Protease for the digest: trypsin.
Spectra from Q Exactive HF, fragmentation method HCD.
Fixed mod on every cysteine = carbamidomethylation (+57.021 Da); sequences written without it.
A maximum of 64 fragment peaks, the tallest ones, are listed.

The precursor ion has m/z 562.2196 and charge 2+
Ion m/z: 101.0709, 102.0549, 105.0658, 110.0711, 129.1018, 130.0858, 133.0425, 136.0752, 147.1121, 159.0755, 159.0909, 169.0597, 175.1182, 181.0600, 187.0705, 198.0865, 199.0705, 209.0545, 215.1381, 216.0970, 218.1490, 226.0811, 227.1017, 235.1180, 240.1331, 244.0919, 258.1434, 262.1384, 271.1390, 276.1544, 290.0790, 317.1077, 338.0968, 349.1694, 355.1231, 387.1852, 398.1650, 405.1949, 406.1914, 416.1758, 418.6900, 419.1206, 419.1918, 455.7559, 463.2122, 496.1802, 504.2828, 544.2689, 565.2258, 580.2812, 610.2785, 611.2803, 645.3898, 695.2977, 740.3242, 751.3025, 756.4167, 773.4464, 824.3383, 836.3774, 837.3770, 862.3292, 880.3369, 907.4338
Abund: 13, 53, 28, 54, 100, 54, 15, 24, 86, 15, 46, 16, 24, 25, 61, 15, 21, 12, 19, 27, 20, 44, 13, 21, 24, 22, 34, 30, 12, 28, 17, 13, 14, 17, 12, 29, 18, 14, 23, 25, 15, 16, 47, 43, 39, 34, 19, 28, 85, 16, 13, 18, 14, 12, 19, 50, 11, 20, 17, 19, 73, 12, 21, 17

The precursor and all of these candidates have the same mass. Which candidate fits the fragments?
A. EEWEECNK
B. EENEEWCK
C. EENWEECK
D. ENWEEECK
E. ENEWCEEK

ENEWCEEK, choice E. Number of matched b and y ions: 1 for A, 2 for B, 3 for C, 4 for D and 7 for E.

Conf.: 99%
Marked peaks: 129.10 y1-H2O | 147.11 y1 | 565.23 y4 | 130.09 y1-NH3 | 102.05 a1 | 751.30 y5 | 159.09 Imm-W | 226.08 b2-H2O | 258.14 y2-H2O | 387.19 y3-H2O | 276.15 y2 | 216.10 a2 | 244.09 b2 | 880.34 y6 | 419.12 internal CEE | 133.04 Imm-C(cam) | 405.19 y3 | 862.33 y6-H2O | 355.12 b3-H2O